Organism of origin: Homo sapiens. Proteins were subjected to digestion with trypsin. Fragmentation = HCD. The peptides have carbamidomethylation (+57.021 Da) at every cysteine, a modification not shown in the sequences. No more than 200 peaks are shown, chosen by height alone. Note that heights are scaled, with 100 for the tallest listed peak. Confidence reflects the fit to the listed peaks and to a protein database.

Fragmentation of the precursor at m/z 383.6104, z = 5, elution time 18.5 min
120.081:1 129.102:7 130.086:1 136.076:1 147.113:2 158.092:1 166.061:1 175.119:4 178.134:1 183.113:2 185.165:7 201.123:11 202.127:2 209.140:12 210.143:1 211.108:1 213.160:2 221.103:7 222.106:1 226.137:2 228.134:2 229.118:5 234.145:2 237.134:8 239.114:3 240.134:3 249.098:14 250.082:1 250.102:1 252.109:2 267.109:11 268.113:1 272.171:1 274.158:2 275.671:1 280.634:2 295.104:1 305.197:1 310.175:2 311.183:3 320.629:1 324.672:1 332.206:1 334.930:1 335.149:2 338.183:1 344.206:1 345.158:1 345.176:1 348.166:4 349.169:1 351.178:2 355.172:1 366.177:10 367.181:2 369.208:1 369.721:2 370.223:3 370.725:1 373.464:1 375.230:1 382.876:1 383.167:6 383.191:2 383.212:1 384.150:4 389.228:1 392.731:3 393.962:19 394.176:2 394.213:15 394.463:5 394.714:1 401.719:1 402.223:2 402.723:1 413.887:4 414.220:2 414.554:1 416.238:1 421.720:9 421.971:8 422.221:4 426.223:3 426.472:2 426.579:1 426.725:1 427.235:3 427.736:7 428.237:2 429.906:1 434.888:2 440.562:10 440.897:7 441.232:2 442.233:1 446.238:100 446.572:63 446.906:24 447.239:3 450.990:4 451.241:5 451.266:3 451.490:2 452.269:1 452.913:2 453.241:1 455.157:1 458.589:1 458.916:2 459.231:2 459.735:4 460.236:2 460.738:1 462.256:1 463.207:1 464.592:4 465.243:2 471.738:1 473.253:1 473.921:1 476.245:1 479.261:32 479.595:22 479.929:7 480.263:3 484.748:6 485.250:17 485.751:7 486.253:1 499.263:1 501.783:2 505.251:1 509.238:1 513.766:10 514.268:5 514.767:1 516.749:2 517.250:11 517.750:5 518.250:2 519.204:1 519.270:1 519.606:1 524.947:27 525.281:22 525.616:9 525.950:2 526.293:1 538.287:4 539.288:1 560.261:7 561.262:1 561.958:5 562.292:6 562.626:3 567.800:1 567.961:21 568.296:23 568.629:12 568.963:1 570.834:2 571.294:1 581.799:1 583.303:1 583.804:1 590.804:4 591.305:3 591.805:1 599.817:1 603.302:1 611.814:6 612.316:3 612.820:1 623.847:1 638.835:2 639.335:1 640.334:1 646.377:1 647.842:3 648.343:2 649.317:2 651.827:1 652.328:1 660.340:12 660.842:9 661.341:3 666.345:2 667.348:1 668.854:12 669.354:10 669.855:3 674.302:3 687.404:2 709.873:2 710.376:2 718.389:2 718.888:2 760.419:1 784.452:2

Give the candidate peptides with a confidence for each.
LVEHVPGRPVRNPQCR
Estimated confidence: 99%

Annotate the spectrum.
446.24 is y11³⁺ | 446.57 is y11³⁺ 13C | 479.26 is b4 | 524.95 is y13³⁺ | 446.91 is y11³⁺ 13C2 | 568.30 is y14³⁺ 13C | 525.28 is y13³⁺ 13C | 567.96 is y14³⁺ | 249.10 is int(EH-H2O) | 660.34 is y11-NH3²⁺ | 568.63 is y14³⁺ 13C2 | 668.85 is y11²⁺ | 209.14 is int(HV-CO) | 201.12 is int(VE-CO) | 267.11 is int(EH) | 669.35 is y11²⁺ 13C | 513.77 is y8²⁺ | 366.18 is int(VEH) | 660.84 is y11-NH3²⁺ 13C | 525.62 is y13³⁺ 13C2 | 237.13 is int(HV) | 560.26 is y4 | 185.17 is a2 | 611.81 is y10-NH3²⁺ | 514.27 is y8²⁺ 13C | 229.12 is int(VE) | 175.12 is y1 | 413.89 is y10³⁺ | 348.17 is int(VEH-H2O) | 612.32 is y10-NH3²⁺ 13C | 447.24 is y11³⁺ 13C3 | 451.27 is a4 | 669.86 is y11²⁺ 13C2 | 661.34 is y11-NH3²⁺ 13C2 | 240.13 is b4²⁺ | 480.26 is b4 13C | 239.11 is int(EH-CO) | 311.18 is int(PGR) | 674.30 is y5 | 718.89 is y12²⁺ 13C | 414.22 is y10³⁺ 13C | 718.39 is y12²⁺ | 280.63 is y4²⁺ | 367.18 is int(VEH) 13C | 709.87 is y12-NH3²⁺ | 710.38 is y12-NH3²⁺ 13C | 335.15 is y2 | 213.16 is b2 | 525.95 is y13³⁺ 13C3 | 465.24 is y7²⁺ | 202.13 is int(VE-CO) 13C | 250.10 is int(EH-H2O) 13C | 505.25 is y8-NH3²⁺ | 514.77 is y8²⁺ 13C2 | 561.26 is y4 13C | 268.11 is int(EH) 13C | 463.21 is y3 | 583.80 is y9-NH3²⁺ 13C | 414.55 is y10³⁺ 13C2 | 349.17 is int(VEH-H2O) 13C | 210.14 is int(HV-CO) 13C | 583.30 is y9-NH3²⁺ | 158.09 is y1-NH3 | 612.82 is y10-NH3²⁺ 13C2 | 211.11 is int(VE-H2O) | 568.96 is y14³⁺ 13C3 | 452.27 is a4 13C

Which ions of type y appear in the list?
y1, y2, y3, y4, y5, y7, y8, y10, y11, y12, y13 and y14.

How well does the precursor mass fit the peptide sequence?
Theory gives m/z 383.6106; the error is then -0.5 ppm.